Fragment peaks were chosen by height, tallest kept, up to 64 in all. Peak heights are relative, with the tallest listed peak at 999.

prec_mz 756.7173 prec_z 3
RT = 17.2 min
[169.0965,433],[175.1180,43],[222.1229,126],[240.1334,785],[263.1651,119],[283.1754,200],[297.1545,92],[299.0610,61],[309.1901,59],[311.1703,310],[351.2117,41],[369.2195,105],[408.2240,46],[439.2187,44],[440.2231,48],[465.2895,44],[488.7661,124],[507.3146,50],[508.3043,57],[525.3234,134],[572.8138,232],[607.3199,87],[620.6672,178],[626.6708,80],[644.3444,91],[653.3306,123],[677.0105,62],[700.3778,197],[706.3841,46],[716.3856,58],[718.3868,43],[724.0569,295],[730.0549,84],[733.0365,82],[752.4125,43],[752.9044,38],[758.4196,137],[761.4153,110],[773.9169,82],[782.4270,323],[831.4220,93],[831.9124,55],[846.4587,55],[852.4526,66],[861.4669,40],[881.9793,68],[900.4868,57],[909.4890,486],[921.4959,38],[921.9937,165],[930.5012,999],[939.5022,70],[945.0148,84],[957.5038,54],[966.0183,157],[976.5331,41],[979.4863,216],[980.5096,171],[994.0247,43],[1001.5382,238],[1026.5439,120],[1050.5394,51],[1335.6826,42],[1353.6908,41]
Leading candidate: APAAPAQPPRS(ph)PAPAAPDRPPR
ID confidence: highly likely, 90%
Mods: phosphorylation on S11 | Chemical formula: C96H155N32O30P | Error: -1.0 ppm | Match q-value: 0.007 | Stretches of unproven order: A6-Q7, P8-S11, P12-A13, P14-D18
Marked peaks: 169.10: b2 | 175.12: y1 | 222.12: b3-H2O | 240.13: b3 | 263.17: y4^2 | 283.18: a4 | 297.15: internal PAQ | 311.17: b4 | 351.21: y3-H2O | 369.22: y3 | 408.22: b5 | 440.22: internal APDR | 488.77: y9^2 | 507.31: y4-H2O | 508.30: y4-NH3 | 525.32: y4 | 572.81: y11^2 | 607.32: b7 | 677.01: y19^3 | 724.06: precursor-H3PO4^3 | 733.04: y21^3 | 782.43: y15-H3PO4^2 | 831.42: y15^2 | 846.46: y16-H3PO4^2 | 861.47: y8-H2O | 881.98: y17-H3PO4^2 | 930.50: y18-H3PO4^2 | 939.50: b10-H2O | 966.02: y19-H3PO4^2 | 976.53: y9 | 979.49: y18^2 | 1001.54: y20-H3PO4^2 | 1026.54: b11-H3PO4

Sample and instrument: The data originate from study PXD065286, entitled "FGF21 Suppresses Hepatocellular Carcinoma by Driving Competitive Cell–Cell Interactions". Origin (species): Canis lupus familiaris. Recorded for this sample: strain: MDCK; material: cells; genotype: FLAG-tagged ASK1 stable expression with tetracycline-inducible Scrib shRNA; extract: biotin switch, anti-FLAG immunoprecipitation of ASK1, trypsin digest. Protease: trypsin. Spectra from Q Exactive.